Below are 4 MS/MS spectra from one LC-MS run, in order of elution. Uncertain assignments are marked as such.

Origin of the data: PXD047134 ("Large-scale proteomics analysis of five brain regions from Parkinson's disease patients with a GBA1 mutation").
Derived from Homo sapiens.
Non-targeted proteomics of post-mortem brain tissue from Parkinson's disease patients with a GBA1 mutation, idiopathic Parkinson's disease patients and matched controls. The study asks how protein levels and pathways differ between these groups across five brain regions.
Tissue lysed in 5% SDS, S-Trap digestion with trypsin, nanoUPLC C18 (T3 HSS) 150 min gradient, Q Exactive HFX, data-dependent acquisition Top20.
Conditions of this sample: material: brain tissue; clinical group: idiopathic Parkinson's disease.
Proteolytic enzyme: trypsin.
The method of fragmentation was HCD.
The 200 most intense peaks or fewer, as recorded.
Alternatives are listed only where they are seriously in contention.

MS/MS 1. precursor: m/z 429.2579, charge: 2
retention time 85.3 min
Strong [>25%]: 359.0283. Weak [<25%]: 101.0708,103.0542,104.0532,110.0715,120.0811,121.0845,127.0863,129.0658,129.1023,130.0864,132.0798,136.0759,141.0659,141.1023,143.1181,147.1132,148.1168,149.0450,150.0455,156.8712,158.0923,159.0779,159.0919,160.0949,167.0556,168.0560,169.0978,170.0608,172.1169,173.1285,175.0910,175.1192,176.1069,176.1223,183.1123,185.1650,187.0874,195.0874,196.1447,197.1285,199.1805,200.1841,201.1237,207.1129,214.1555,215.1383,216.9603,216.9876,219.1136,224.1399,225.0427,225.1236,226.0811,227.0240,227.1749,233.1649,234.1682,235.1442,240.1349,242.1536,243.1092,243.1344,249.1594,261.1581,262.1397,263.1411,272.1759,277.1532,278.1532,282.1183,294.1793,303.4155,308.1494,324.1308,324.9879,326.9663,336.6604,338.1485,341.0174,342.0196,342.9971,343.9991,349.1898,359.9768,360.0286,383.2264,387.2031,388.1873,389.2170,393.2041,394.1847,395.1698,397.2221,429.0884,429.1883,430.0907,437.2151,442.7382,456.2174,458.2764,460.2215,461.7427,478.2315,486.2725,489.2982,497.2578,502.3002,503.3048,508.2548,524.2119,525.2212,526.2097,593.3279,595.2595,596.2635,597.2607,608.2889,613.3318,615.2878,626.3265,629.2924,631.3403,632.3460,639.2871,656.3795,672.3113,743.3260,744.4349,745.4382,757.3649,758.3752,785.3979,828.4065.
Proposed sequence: LLELGANK (confidence 45%); LLEGLQGK (confidence 20%); LIELVDR (confidence 20%)
Annotation for the first candidate: 129.1023 y(1)-H2O; 130.0864 y(1)-NH3; 147.1132 y(1); 148.1168 y(1) iso1; 199.1805 a(2); 200.1841 a(2) iso1; 227.1749 b(2); 261.1581 y(2); 389.2170 y(4); 502.3002 y(5); 503.3048 y(5) iso1; 613.3318 y(6)-H2O; 631.3403 y(6); 632.3460 y(6) iso1; 744.4349 y(7); 745.4382 y(7) iso1
Probable second peptide in the scan: QLYVLGHEAMK (3+), giving 278.1532 y(2); 349.1898 y(3); 478.2315 y(4); 615.2878 y(5); 672.3113 y(6); 785.3979 y(7)

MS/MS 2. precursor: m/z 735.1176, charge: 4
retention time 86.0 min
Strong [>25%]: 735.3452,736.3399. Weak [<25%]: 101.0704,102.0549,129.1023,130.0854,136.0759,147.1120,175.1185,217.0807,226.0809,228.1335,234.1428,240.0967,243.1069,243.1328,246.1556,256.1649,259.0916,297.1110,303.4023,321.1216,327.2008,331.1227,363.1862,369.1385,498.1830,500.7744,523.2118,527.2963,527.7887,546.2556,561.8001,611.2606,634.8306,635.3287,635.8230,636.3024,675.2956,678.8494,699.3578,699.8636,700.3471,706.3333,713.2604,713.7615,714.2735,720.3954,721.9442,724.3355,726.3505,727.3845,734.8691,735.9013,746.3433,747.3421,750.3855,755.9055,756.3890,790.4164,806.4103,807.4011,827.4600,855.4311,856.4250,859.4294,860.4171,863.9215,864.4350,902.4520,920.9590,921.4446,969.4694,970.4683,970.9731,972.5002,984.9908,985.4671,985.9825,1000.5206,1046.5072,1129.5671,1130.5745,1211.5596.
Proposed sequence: RRPVSVSPSSSQEISENQYAVIC(+57.02)SEK (confidence 90%)
Backbone bonds with an ion: 12 of 25
Source protein: Syntaxin-binding protein 5 (STXBP5, Q5T5C0)
Annotation: 101.0704 imm Q; 102.0549 imm E; 129.1023 y(1)-H2O; 130.0854 y(1)-NH3; 136.0759 imm Y; 147.1120 y(1); 331.1227 internal SEN; 363.1862 y(3); 523.2118 y(4); 527.2963 b(10)++; 561.8001 b(11)-H2O++; 634.8306 b(12)++; 635.3287 b(12)++ iso1; 636.3024 y(5); 699.3578 b(13)++; 699.8636 b(13)++ iso1; 755.9055 b(14)++; 790.4164 b(15)-H2O++; 806.4103 y(7); 855.4311 b(16)-NH3++; 863.9215 b(16)++; 920.9590 b(17)++; 969.4694 y(8); 970.4683 y(8) iso1; 984.9908 b(18)++; 1211.5596 y(10)

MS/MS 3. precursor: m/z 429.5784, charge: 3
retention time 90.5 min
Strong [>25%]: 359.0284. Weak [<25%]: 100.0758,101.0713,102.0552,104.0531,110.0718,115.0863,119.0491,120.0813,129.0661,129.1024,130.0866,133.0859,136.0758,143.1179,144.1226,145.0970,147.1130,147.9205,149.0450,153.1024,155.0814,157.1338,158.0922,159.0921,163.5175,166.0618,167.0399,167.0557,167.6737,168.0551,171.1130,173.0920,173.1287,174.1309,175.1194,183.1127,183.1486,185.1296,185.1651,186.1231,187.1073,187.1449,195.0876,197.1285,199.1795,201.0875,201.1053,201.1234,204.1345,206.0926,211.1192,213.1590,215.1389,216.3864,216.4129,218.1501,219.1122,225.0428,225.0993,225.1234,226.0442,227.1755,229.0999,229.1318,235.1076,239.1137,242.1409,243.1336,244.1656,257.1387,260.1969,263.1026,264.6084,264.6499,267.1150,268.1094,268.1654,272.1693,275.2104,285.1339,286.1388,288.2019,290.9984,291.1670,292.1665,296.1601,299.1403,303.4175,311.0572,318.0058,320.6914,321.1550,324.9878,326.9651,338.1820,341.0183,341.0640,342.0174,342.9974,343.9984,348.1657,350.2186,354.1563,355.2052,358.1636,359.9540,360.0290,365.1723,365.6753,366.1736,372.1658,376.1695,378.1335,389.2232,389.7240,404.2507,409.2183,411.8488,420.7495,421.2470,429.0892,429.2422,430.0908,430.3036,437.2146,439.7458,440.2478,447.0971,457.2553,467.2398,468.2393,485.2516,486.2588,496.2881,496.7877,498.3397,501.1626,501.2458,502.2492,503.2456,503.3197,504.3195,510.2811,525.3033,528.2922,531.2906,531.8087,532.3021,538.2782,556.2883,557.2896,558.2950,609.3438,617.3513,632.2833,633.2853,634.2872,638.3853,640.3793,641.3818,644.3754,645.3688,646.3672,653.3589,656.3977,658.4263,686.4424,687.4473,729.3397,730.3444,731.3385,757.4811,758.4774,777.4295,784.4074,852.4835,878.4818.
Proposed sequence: (-17.03)-QLAITHHVLSGK (confidence 90%)
Backbone bonds with an ion: 10 of 11
Source protein: UPF0696 protein C11orf68 (C11orf68, Q9H3H3)
Annotation: 101.0713 imm Q; 110.0718 imm H; 129.1024 y(1)-H2O; 130.0866 y(1)-NH3; 147.1130 y(1); 186.1231 y(2)-H2O; 187.1073 y(2)-NH3; 197.1285 a(2); 204.1345 y(2); 225.1234 b(2); 268.1654 a(3); 291.1670 y(3); 296.1601 b(3); 320.6914 y(6)++; 389.2232 y(7)++; 389.7240 y(7)++ iso1; 404.2507 y(4); 439.7458 y(8)++; 440.2478 y(8)++ iso1; 496.2881 y(9)++; 496.7877 y(9)++ iso1; 503.3197 y(5); 504.3195 y(5) iso1; 531.8087 y(10)++; 640.3793 y(6); 641.3818 y(6) iso1; 784.4074 b(7); 878.4818 y(8)
Probable second peptide in the scan: FHSLAPMYYR (3+), giving 175.1194 y(1); 285.1339 b(2); 338.1820 y(2); 372.1658 b(3); 485.2516 b(4); 501.2458 y(3); 556.2883 b(5); 632.2833 y(4); 729.3397 y(5)

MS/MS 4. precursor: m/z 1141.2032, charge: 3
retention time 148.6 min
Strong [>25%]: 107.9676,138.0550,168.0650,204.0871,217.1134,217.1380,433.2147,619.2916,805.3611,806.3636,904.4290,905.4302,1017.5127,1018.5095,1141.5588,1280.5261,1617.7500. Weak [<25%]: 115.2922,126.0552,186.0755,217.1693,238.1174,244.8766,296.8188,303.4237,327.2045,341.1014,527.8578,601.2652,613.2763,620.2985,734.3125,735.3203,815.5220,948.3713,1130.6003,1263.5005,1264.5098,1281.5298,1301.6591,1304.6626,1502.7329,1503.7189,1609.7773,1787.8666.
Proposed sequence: FGSNGEGNGQFNAPTGVAVDSNGNIIVADWGNSR (confidence 90%)
Backbone bonds with an ion: 13 of 33
Source protein: Tripartite motif-containing protein 2 (TRIM2, Q9C040)
Annotation: 217.1134 y(4)++; 327.2045 internal GVAV; 433.2147 y(4); 619.2916 y(5); 620.2985 y(5) iso1; 734.3125 y(6); 735.3203 y(6) iso1; 805.3611 y(7); 806.3636 y(7) iso1; 904.4290 y(8); 905.4302 y(8) iso1; 948.3713 b(10); 1017.5127 y(9); 1018.5095 y(9) iso1; 1130.6003 y(10); 1263.5005 b(13)-NH3; 1264.5098 b(13)-NH3 iso1; 1280.5261 b(13); 1281.5298 b(13) iso1; 1301.6591 y(12); 1502.7329 y(14); 1617.7500 y(15); 1787.8666 y(17)